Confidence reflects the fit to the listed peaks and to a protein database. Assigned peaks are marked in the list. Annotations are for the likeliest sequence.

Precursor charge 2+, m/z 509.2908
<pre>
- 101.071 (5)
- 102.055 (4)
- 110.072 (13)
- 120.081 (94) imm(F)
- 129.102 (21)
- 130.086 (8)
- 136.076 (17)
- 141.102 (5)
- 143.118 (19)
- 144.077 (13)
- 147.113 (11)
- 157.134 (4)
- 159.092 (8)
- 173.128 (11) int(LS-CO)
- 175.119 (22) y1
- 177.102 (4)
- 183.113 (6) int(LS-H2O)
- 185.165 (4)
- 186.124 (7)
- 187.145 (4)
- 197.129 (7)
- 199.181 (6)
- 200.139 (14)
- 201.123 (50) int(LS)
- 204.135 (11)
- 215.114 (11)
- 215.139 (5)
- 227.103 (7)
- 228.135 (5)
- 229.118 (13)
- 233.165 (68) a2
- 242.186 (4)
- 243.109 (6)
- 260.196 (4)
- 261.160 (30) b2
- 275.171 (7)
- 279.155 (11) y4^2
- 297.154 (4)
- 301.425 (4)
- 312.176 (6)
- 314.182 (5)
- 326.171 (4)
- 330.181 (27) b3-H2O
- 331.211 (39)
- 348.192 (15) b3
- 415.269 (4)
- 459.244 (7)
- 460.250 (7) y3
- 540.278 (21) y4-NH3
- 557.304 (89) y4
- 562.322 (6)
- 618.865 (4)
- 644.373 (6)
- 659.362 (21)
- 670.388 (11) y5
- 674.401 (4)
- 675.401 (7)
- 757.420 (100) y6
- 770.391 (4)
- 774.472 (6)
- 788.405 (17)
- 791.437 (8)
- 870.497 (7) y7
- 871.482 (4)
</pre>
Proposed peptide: FLSLPE(+57.02)VR
Chance of being right: 30%
Other contenders: other (70%)
Observed mass: 1016.567 Da

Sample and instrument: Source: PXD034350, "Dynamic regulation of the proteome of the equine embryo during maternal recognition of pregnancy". Organism(s): Equus caballus. Embryo samples concentrated on 10K Amicon filters, short SDS-PAGE, in-gel reduction, alkylation, LysC and trypsin digestion; nano-LC on a 50 cm C18 EasySpray column coupled to a Q Exactive HF-X, data-dependent acquisition, MaxQuant analysis. Conditions of this sample: material: embryo (conceptus). Protein cleavage by trypsin. Spectra were acquired by HCD fragmentation.